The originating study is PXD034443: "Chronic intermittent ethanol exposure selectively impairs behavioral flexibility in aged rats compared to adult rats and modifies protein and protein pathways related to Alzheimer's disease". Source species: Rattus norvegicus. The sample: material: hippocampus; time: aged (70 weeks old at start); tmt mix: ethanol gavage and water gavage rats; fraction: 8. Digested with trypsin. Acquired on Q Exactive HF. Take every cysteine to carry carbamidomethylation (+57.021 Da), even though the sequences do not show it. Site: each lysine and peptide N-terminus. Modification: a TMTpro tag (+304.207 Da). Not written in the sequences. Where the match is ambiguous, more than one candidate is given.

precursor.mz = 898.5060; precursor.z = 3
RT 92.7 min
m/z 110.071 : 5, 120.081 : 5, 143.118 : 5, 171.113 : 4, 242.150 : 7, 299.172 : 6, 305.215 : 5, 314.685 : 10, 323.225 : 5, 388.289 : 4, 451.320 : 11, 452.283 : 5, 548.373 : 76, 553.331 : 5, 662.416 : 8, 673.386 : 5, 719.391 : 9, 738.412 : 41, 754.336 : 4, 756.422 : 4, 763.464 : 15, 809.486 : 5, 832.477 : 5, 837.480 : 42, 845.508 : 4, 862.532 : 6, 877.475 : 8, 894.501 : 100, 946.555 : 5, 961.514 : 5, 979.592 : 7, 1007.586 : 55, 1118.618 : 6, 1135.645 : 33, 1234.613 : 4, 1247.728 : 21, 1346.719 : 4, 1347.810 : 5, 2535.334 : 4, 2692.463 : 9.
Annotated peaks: -
What it could be: no reliable match
Precursor neutral mass: 2692.496 Da